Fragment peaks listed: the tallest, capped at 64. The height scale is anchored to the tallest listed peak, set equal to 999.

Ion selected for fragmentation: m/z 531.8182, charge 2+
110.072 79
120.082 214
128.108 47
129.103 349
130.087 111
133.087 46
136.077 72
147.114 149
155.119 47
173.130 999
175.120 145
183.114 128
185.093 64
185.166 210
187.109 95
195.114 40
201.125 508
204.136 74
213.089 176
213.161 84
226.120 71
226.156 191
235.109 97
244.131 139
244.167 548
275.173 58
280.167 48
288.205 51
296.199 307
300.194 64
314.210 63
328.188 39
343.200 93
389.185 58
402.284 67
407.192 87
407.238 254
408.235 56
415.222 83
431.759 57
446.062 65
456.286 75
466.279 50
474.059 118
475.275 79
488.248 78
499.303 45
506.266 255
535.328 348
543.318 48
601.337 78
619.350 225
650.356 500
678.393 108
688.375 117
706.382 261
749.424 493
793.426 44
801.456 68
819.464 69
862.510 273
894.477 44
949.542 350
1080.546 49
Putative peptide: ISLVDKYPK (99%)
Mods: none
Formula: C50H83N11O14
Monoisotopic mass: 1061.6121 Da
Precursor error: +9.2 ppm
Species: Homo sapiens
Residues whose order the peaks leave open: K6-Y7
Peak assignments:
mz,ion
147.114,y1
244.167,y2
535.328,y4
650.356,y5
749.424,y6
862.510,y7
431.759,y7^2+
949.542,y8
475.275,y8^2+
201.125,b2
314.210,b3
819.464,b7
129.103,y1-H2O
130.087,y1-NH3
226.156,y2-H2O
183.114,b2-H2O
296.199,b3-H2O
801.456,b7-H2O
173.130,a2
185.166,internal-LV-CO
213.161,internal-LV
244.131,internal-DK
300.194,internal-SLV
328.188,internal-LVD
343.200,internal-VDK
415.222,internal-SLVD
456.286,internal-LVDK
506.266,internal-VDKY
136.077,Imm-Y

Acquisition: The origin of the sample is Homo sapiens. Fragmentation technique: HCD.